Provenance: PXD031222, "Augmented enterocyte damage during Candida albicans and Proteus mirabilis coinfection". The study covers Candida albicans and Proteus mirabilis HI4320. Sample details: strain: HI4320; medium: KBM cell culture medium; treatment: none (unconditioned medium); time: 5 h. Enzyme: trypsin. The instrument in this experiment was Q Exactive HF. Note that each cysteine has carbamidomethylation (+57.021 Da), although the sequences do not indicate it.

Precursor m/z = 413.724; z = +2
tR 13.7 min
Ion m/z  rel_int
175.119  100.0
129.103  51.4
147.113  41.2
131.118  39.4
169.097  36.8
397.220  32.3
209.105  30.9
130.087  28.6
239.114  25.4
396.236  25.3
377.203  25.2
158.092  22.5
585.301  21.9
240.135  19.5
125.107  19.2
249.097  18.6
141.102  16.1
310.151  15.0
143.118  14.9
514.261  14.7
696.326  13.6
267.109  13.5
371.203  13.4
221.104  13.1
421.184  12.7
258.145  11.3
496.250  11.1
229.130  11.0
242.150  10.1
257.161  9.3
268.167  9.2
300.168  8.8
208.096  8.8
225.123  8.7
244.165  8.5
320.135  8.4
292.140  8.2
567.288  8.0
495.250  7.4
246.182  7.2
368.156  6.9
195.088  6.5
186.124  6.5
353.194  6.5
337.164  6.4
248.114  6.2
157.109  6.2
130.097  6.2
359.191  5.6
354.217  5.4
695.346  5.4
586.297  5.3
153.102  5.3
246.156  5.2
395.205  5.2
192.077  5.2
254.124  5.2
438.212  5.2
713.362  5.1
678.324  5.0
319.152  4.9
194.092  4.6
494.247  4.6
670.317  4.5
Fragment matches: {"147.113": "y1+", "377.203": "y3+", "514.261": "y4+", "585.301": "y5+", "713.362": "y6+", "242.150": "b2+", "129.103": "y1-H2O+", "130.087": "y1-NH3+", "258.145": "y2-H2O+", "359.191": "y3-H2O+", "496.250": "y4-H2O+", "567.288": "y5-H2O+", "695.346": "y6-H2O+", "696.326": "y6-NH3+", "225.123": "b2-NH3+", "292.140": "int. AHT-H2O", "310.151": "int. AHT", "337.164": "int. QAH", "368.156": "int. HTE", "438.212": "int. QAHT"}
Match: LQAHTEK
Confidence in the match: 0.99
PTMs: none; Chemical formula: C35H59N11O12; Calculated monoisotopic mass: 825.4345 Da; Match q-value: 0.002; Protein: Agmatinase (speB, B4F1A3); Location: 107-113; Measured neutral mass: 825.433 Da; Order not fixed by the main ion series: T5-E6